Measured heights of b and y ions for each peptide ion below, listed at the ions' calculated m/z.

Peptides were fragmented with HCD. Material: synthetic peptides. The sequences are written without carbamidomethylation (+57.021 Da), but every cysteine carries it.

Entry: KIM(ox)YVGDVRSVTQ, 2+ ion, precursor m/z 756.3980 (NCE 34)
Masse 147.076, Int. 16 y1 | Masse 242.186, Int. 12 b2
Masse 248.124, Int. 14 y2 | Masse 347.193, Int. 1 y3
Masse 389.222, Int. 9 b3 | Masse 480.759, Int. 1 y9²⁺
Masse 539.789, Int. 1 b9²⁺ | Masse 552.285, Int. 4 b4
Masse 583.305, Int. 2 b10²⁺ | Masse 590.326, Int. 7 y5
Masse 632.840, Int. 2 b11²⁺ | Masse 635.808, Int. 1 y11²⁺
Masse 651.353, Int. 8 b5 | Masse 683.363, Int. 4 b12²⁺
Masse 689.394, Int. 100 y6 | Masse 692.350, Int. 3 y12²⁺
Masse 708.375, Int. 1 b6 | Masse 804.421, Int. 8 y7
Masse 823.402, Int. 8 b7 | Masse 861.442, Int. 61 y8
Masse 960.511, Int. 37 y9 | Masse 1078.571, Int. 2 b9
Masse 1123.574, Int. 38 y10 | Masse 1270.610, Int. 15 y11
Masse 1383.694, Int. 4 y12

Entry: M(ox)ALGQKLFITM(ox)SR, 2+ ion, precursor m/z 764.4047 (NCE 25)
Masse 175.119, Int. 100 y1 | Masse 219.080, Int. 50 b2
Masse 332.164, Int. 54 b3 | Masse 510.234, Int. 63 y4
Masse 517.244, Int. 60 b5 | Masse 598.826, Int. 31 y10²⁺
Masse 623.318, Int. 56 y5 | Masse 655.368, Int. 53 y11²⁺
Masse 758.423, Int. 33 b7 | Masse 770.387, Int. 63 y6
Masse 883.471, Int. 83 y7 | Masse 1011.566, Int. 36 y8
Masse 1018.575, Int. 20 b9 | Masse 1196.646, Int. 51 y10
Masse 1353.691, Int. 27 b12

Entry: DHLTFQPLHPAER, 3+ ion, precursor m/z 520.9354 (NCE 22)
Masse 175.119, Int. 6 y1 | Masse 236.629, Int. 4 y4²⁺
Masse 253.093, Int. 76 b2 | Masse 305.159, Int. 14 y5²⁺
Masse 366.177, Int. 38 b3 | Masse 371.680, Int. 8 b6²⁺
Masse 375.199, Int. 3 y3 | Masse 410.227, Int. 25 y7²⁺
Masse 420.206, Int. 10 b7²⁺ | Masse 467.225, Int. 11 b4
Masse 472.251, Int. 69 y4 | Masse 474.257, Int. 6 y8²⁺
Masse 476.748, Int. 3 b8²⁺ | Masse 545.277, Int. 45 b9²⁺
Masse 547.791, Int. 18 y9²⁺ | Masse 598.315, Int. 87 y10²⁺
Masse 609.310, Int. 33 y5 | Masse 614.293, Int. 6 b5
Masse 654.857, Int. 100 y11²⁺ | Masse 693.844, Int. 5 b12²⁺
Masse 722.394, Int. 2 y6 | Masse 742.352, Int. 23 b6
Masse 819.447, Int. 33 y7 | Masse 952.489, Int. 12 b8

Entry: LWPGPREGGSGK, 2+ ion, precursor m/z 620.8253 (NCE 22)
Masse 147.113, Int. 1 y1 | Masse 204.134, Int. 1 y2
Masse 300.171, Int. 16 b2 | Masse 405.209, Int. 1 y5
Masse 471.244, Int. 100 y10²⁺ | Masse 564.283, Int. 6 y11²⁺
Masse 787.406, Int. 1 y8 | Masse 836.441, Int. 1 b7
Masse 844.427, Int. 2 y9 | Masse 941.480, Int. 33 y10
Masse 1094.538, Int. 1 b11

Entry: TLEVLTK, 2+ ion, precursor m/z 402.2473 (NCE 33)
Masse 147.113, Int. 18 y1 | Masse 215.139, Int. 42 b2
Masse 248.160, Int. 55 y2 | Masse 344.182, Int. 7 b3
Masse 351.723, Int. 5 y6²⁺ | Masse 361.245, Int. 32 y3
Masse 443.250, Int. 8 b4 | Masse 460.313, Int. 25 y4
Masse 556.334, Int. 1 b5 | Masse 589.356, Int. 100 y5
Masse 702.440, Int. 19 y6

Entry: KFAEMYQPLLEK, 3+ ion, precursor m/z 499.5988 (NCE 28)
Masse 147.113, Int. 8 y1 | Masse 276.155, Int. 6 y2
Masse 300.192, Int. 19 y5²⁺ | Masse 385.681, Int. 2 b6²⁺
Masse 389.239, Int. 13 y3 | Masse 476.250, Int. 13 b4
Masse 502.324, Int. 6 y4 | Masse 599.376, Int. 100 y5
Masse 607.291, Int. 52 b5 | Masse 727.435, Int. 4 y6
Masse 770.354, Int. 28 b6 | Masse 890.498, Int. 2 y7
Masse 898.413, Int. 6 b7

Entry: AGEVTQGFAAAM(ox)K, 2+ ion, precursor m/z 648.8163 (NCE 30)
Masse 129.066, Int. 34 b2 | Masse 147.113, Int. 26 y1
Masse 258.108, Int. 100 b3 | Masse 294.148, Int. 18 y2
Masse 357.177, Int. 27 b4 | Masse 365.185, Int. 26 y3
Masse 436.222, Int. 22 y4 | Masse 458.225, Int. 7 b5
Masse 507.260, Int. 22 y5 | Masse 643.305, Int. 8 b7
Masse 654.328, Int. 22 y6 | Masse 711.349, Int. 67 y7
Masse 839.408, Int. 31 y8 | Masse 940.456, Int. 92 y9
Masse 1039.524, Int. 18 y10